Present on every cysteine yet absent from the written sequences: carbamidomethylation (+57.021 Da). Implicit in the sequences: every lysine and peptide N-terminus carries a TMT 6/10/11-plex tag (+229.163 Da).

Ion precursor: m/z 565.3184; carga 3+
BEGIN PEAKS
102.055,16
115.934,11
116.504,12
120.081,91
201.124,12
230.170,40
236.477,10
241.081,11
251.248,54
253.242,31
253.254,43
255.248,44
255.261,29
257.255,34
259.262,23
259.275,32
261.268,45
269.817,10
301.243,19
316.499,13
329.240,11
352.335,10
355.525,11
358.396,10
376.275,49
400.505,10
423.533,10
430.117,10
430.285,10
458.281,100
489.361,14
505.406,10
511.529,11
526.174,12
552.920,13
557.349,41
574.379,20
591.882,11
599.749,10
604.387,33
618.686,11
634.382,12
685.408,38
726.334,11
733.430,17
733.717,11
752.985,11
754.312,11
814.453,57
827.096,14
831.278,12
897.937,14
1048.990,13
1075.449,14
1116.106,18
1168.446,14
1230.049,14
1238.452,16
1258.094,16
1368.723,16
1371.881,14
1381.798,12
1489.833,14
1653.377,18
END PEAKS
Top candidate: VEVQEFEDIK
Match probability: 99%
PTMs: only the fixed ones | Error: -0.4 ppm | Explained intensity: 39% | Cleavages seen: 9 of 9 | Protein: Template-activating factor I (MGAL_10B048940, A0A8B6HGW7) | Species: Mytilus galloprovincialis | Order not shown by the fragments: none
What each peak is:
BEGIN PEAKS
102.055,16 [immonium E]
115.934,11 [unknown]
116.504,12 [unknown]
120.081,91 [immonium F]
201.124,12 [unknown]
230.170,40 [cleaved tag]
236.477,10 [unknown]
241.081,11 [unknown]
251.248,54 [unknown]
253.242,31 [unknown]
253.254,43 [unknown]
255.248,44 [unknown]
255.261,29 [unknown]
257.255,34 [unknown]
259.262,23 [unknown]
259.275,32 [unknown]
261.268,45 [unknown]
269.817,10 [unknown]
301.243,19 [a1]
316.499,13 [unknown]
329.240,11 [b1]
352.335,10 [unknown]
355.525,11 [unknown]
358.396,10 [unknown]
376.275,49 [y1]
400.505,10 [unknown]
423.533,10 [unknown]
430.117,10 [unknown]
430.285,10 [a2]
458.281,100 [b2]
489.361,14 [y2]
505.406,10 [unknown]
511.529,11 [unknown]
526.174,12 [unknown]
552.920,13 [unknown]
557.349,41 [b3]
574.379,20 [unknown]
591.882,11 [unknown]
599.749,10 [unknown]
604.387,33 [y3]
618.686,11 [unknown]
634.382,12 [unknown]
685.408,38 [b4]
726.334,11 [unknown]
733.430,17 [y4]
733.717,11 [unknown]
752.985,11 [unknown]
754.312,11 [unknown]
814.453,57 [b5]
827.096,14 [unknown]
831.278,12 [unknown]
897.937,14 [unknown]
1048.990,13 [unknown]
1075.449,14 [unknown]
1116.106,18 [unknown]
1168.446,14 [unknown]
1230.049,14 [unknown]
1238.452,16 [unknown]
1258.094,16 [unknown]
1368.723,16 [unknown]
1371.881,14 [unknown]
1381.798,12 [unknown]
1489.833,14 [unknown]
1653.377,18 [unknown]
END PEAKS

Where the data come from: Sample species: Mytilus galloprovincialis. The sample: material: oocytes; multiplexed conditions: seawater control, DMSO 1.5 M, ethylene glycol 1.5 M, each cryoprotectant with flash freezing or monitored slow freezing; fraction: 3. Digestion of the proteins employed trypsin. MS used: LTQ Orbitrap Elite.